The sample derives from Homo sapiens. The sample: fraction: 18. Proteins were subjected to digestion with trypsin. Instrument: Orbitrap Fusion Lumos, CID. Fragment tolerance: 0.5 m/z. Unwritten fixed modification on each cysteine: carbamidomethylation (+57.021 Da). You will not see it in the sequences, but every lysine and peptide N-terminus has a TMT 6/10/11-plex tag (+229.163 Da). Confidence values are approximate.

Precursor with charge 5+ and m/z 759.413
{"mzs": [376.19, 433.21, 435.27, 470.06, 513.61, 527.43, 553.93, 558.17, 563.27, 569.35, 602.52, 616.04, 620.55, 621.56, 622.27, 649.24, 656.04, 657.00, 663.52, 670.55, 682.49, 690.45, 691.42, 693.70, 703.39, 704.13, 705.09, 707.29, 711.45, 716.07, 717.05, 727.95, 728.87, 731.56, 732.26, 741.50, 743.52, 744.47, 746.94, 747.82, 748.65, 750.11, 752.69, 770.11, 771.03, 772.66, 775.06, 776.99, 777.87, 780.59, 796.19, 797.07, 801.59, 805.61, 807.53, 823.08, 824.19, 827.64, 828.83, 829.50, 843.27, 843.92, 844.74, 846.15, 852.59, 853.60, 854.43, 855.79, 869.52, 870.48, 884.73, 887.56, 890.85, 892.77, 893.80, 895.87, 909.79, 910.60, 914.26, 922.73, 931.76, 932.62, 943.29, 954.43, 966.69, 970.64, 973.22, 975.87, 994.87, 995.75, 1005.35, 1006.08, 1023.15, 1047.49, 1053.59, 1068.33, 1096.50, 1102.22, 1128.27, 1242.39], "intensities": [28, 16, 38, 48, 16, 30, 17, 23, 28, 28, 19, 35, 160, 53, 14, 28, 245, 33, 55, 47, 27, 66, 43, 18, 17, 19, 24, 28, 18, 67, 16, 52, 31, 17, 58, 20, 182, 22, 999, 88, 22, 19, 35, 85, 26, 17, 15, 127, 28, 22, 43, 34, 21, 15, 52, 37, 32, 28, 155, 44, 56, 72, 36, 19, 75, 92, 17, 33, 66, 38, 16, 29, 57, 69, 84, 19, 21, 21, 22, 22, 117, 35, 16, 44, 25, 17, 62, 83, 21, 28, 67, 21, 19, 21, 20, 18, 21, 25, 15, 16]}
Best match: RVIISAPSADAPMFVM[+15.9949]GVNHEKYDNSLK, probability 0.95
Modifications: oxidation on M16; Chemical formula: C160[13C]12H277N40[15N]3O48S2; Calculated mass: 3792.0311 Da; Share of listed intensity explained: 22%; Bond coverage: 9 of 27; Residues the ladder does not order: R1-A6, P7-S8, A9-D10, P12-M13, F14-M16, G17-V18, N19-D24, N25-L27
Explained peaks: 376.19 y_1, 620.55 b_10^2+, 656.04 b_11^2+, 690.45 y_4, 770.11 b_13^2+, 828.83 y_17^3+, 853.60 y_10^2+, 869.52 b_6, 870.48 b_6 M+1, 931.76 y_12^2+, 975.87 y_22^3+, 1053.59 b_8